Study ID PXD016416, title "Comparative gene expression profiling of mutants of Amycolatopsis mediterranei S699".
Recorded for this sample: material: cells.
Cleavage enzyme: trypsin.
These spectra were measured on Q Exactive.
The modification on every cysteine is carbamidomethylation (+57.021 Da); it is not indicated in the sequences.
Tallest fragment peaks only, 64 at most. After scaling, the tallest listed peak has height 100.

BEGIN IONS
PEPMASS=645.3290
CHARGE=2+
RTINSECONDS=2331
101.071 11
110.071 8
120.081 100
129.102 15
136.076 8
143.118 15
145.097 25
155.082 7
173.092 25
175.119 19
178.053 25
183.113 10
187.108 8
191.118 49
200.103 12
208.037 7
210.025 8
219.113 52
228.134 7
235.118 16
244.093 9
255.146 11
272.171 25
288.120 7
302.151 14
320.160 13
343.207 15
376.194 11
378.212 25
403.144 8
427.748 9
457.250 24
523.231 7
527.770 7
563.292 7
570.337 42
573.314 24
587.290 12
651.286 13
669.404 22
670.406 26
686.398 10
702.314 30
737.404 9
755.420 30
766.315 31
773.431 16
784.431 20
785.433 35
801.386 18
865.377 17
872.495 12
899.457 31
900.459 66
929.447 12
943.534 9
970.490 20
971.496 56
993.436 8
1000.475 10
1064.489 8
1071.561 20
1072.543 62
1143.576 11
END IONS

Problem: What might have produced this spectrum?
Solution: FATADDVLNAPR
Estimated confidence: 99%

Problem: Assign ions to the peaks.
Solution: {"Imm-F": 120.08, "internal-AT-CO": 145.10, "internal-AT-H2O": 155.08, "internal-AT": 173.09, "y(1)": 175.12, "a(2)": 191.12, "b(2)": 219.11, "internal-LN": 228.13, "y(2)-NH3": 255.15, "y(2)": 272.17, "internal-TAD": 288.12, "b(3)-H2O": 302.15, "b(3)": 320.16, "y(3)": 343.21, "internal-TADD": 403.14, "y(4)": 457.25, "y(5)": 570.34, "y(6)": 669.40, "b(7)-H2O": 702.31, "y(7)": 784.43, "y(8)": 899.46, "y(9)": 970.49, "b(10)-H2O": 1000.48}

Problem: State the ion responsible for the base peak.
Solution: m/z 120.081: Imm-F, the immonium ion of phenylalanine.

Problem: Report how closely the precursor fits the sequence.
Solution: The expected m/z is 645.3279, making the error +1.8 ppm.

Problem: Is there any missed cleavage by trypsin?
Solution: Zero.

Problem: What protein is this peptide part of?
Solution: Nudix hydrolase domain-containing protein (RAM_45380, A0A9R0P7G5), residues 238 to 249.